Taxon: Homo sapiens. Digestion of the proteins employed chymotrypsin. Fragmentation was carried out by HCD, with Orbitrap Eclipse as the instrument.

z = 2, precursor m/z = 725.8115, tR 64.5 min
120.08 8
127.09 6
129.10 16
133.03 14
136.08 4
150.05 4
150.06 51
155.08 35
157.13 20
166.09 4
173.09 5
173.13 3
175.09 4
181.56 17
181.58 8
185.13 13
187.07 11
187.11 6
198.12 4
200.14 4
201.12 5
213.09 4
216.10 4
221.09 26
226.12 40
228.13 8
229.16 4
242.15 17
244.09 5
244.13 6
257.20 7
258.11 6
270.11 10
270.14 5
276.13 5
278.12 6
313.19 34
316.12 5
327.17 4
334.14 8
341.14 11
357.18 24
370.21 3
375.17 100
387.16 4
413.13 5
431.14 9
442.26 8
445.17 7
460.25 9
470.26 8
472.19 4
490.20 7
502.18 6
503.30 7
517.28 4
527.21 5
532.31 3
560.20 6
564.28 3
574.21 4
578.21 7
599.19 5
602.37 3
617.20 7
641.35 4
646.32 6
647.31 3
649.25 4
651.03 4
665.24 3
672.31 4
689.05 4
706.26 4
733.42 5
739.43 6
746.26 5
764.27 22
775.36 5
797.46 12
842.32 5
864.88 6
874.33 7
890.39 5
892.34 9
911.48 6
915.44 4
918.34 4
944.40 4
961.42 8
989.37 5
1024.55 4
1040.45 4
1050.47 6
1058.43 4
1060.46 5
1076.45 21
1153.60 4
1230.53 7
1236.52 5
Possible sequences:
1. ALQFGEEDADPGAM - confident
Elemental formula: C61H91N15O24S
Calculated mass: 1449.6082 Da
Precursor error: +0.2 ppm
Intensity explained: 46%
Cleavages seen: 12 of 13
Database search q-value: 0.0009
Protein: Proteasome subunit alpha type-5 (PSMA5, P28066)
Termini: one end was not made by the enzyme
Peak annotations: y1 150.06, y2 221.09, y3 278.12, y4 375.17, y5 490.20, b2 185.13, b3 313.19, b4 460.25, b5 517.28, b6 646.32, b7 775.36, b8 890.39, b9 961.42, b10 1076.45, b12 1230.53, y5-H2O 472.19, b9-NH3 944.40, b10-H2O 1058.43, a2 157.13, int(PGA) 226.12, int(DPG) 270.11, int(FGE) 334.14, int(ADPG) 341.14, int(GEED) 431.14, imm F 120.08